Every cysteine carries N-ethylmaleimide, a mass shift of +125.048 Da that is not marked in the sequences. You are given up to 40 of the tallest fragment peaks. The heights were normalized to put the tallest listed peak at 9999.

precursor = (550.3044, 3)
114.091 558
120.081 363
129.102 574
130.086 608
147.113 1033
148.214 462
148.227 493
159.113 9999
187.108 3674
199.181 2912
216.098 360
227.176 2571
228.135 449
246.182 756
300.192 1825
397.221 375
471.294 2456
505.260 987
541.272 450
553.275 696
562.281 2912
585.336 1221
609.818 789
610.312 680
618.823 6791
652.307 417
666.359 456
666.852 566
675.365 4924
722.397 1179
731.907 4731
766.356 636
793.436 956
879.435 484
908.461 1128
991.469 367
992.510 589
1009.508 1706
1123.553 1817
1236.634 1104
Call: SVILLNTDAHNPQVK, 99%
PTMs: none; Monoisotopic mass: 1647.8944 Da; Cleavages seen: 12 of 14; Neutral mass: 1647.891 Da; Order not fixed by the main ion series: S1-V2, P12-Q13
Assigned peaks: y1-H2O at 129.102, y1-NH3 at 130.086, y1 at 147.113, a2 at 159.113, b2 at 187.108, internal IL-CO at 199.181, internal NT at 216.098, internal IL at 227.176, internal LN at 228.135, y2 at 246.182, b3 at 300.192, y7²⁺ at 397.221, y4 at 471.294, y9²⁺ at 505.260, y10-H2O²⁺ at 553.275, y10²⁺ at 562.281, y5 at 585.336, y11-H2O²⁺ at 609.818, y11-NH3²⁺ at 610.312, y11²⁺ at 618.823, y12-H2O²⁺ at 666.359, y12-NH3²⁺ at 666.852, y12²⁺ at 675.365, y6 at 722.397, y13²⁺ at 731.907, y7 at 793.436, y8 at 908.461, y9 at 1009.508, y10 at 1123.553, y11 at 1236.634

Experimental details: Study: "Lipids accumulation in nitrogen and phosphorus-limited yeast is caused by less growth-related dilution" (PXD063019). Species in the dataset: Yarrowia lipolytica and Rhodotorula toruloides. Digestion: trypsin. Fragmentation = HCD.